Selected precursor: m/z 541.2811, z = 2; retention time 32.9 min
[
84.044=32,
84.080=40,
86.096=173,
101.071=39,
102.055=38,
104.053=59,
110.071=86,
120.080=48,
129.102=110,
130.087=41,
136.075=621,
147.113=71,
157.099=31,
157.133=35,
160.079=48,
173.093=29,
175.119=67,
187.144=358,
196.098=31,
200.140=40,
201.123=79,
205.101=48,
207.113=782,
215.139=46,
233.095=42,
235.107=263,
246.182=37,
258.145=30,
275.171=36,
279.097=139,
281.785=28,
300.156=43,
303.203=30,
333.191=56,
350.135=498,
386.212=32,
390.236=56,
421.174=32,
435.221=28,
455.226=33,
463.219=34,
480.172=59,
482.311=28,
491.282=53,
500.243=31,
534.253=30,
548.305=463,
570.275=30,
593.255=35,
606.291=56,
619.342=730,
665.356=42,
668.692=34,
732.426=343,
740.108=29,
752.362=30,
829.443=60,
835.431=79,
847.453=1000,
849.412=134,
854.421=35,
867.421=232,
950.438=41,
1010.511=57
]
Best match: AYDLAGTSGVK (0.99)
Formula: C47H76N12O17
Calculated mass: 1080.5451 Da
Precursor mass error: +2.3 ppm
Bonds covered: 10 of 10
Measured neutral mass: 1080.548 Da
Stretches of unproven order: none
Peak annotations: 84.080 imm K-NH3; 86.096 imm L/I; 129.102 y1-H2O; 130.087 y1-NH3; 136.075 imm Y; 147.113 y1; 157.099 int. GV; 207.113 a2; 235.107 b2; 246.182 y2; 279.097 int. YD; 300.156 int. DLA; 303.203 y3; 350.135 b3; 390.236 y4; 435.221 a4; 463.219 b4; 491.282 y5; 534.253 b5; 548.305 y6; 619.342 y7; 732.426 y8; 829.443 y9-H2O; 847.453 y9; 1010.511 y10

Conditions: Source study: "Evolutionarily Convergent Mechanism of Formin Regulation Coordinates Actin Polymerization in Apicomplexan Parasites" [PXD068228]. The sample was taken from Toxoplasma gondii ME49. Sample details: strain: ME49; extract: in-gel tryptic digest. Peptides were generated by digestion with trypsin. Instrument of acquisition: Orbitrap Eclipse.